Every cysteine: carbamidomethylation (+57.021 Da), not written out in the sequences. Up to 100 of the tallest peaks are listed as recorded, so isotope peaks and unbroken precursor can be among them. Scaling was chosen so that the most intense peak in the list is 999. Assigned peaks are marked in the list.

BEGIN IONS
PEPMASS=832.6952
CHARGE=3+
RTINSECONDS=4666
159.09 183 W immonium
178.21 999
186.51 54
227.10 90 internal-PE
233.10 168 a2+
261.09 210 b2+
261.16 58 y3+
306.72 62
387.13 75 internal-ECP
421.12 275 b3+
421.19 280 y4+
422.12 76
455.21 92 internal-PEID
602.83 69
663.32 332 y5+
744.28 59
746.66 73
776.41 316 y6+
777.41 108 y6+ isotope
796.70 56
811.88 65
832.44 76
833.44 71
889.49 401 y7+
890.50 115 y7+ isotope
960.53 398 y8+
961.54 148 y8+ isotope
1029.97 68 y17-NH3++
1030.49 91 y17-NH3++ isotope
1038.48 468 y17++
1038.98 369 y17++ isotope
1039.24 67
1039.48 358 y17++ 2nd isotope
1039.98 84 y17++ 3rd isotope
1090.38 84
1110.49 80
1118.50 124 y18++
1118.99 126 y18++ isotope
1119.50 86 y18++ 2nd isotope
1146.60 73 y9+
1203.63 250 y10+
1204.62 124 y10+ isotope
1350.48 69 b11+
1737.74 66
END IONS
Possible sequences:
1) MECPEIDCEEGWALLK[+114.0429]CGGK, probability 0.99
Modified residues: a diglycine remnant of ubiquitin on K16
Error: +1.9 ppm
Intensity explained: 74%
Bonds covered: 10 of 19
Protein: Antiviral innate immune response effector IFIT1 (IFIT1, P09914)
Location: 136-155
Order not shown by the fragments: M1-E2, P4-E10, G18-K20

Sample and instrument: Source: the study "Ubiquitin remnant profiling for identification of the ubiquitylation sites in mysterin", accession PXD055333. Source organism: Homo sapiens. Experimental condition: strain: HEK293T; material: cells; genotype: mysterin RING finger and ATPase mutant (H4014N/K2426A/K2775A) overexpression; extract: K-ε-GG ubiquitin remnant peptide enrichment. Digestion enzyme: trypsin. Fragmentation was carried out by HCD, with Orbitrap Fusion Lumos as the instrument.